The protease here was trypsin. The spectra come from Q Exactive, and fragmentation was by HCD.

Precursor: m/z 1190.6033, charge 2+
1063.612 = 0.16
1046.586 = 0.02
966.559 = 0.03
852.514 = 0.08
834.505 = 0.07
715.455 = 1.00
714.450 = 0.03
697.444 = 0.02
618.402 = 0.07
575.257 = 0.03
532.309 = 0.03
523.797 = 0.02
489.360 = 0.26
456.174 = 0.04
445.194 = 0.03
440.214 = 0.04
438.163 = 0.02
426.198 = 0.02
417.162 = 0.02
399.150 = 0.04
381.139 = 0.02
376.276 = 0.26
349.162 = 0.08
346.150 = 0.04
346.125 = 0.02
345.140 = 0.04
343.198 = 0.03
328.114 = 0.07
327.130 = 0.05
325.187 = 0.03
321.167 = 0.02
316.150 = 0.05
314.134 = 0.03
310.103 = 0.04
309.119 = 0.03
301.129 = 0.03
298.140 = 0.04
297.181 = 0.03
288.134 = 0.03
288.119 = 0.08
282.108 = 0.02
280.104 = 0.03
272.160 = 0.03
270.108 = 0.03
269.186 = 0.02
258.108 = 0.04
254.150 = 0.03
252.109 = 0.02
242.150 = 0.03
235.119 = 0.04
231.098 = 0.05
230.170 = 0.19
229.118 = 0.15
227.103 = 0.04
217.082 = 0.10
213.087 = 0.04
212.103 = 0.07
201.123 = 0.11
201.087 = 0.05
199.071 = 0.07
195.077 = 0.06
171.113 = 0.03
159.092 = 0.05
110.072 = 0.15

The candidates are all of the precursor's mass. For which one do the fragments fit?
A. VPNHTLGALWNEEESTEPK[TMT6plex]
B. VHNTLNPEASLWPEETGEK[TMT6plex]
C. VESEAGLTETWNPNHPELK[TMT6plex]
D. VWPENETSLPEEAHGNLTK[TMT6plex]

Answer C: VESEAGLTETWNPNHPELK[TMT6plex]. The matched b and y ions number 1 for A, 1 for B, 10 for C and 1 for D.

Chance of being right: 99%
Matched peaks: 376.276 [y1] | 489.360 [y2] | 618.402 [y3] | 715.455 [y4] | 852.514 [y5] | 966.559 [y6] | 1063.612 [y7] | 229.118 [b2] | 316.150 [b3] | 445.194 [b4] | 697.444 [y4-H2O] | 834.505 [y5-H2O] | 1046.586 [y7-NH3] | 298.140 [b3-H2O] | 201.123 [a2] | 171.113 [internal GL] | 199.071 [internal ES-H2O] | 201.087 [internal EA] | 212.103 [internal NP] | 213.087 [internal TE-H2O] | 217.082 [internal ES] | 227.103 [internal PE] | 231.098 [internal TE] | 235.119 [internal HP] | 242.150 [internal AGL] | 252.109 [internal NH] | 254.150 [internal GLT-H2O] | 258.108 [internal EAG] | 270.108 [internal SEA-H2O] | 272.160 [internal GLT] | 288.119 [internal SEA] | 288.134 [internal TW] | 301.129 [internal WN] | 328.114 [internal ESE-H2O] | 343.198 [internal AGLT] | 345.140 [internal SEAG] | 346.125 [internal ESE] | 349.162 [internal PNH] | 417.162 [internal ESEA] | 575.257 [internal PNHPE] | 110.072 [imm H] | 159.092 [imm W] | 230.170 [tag ion]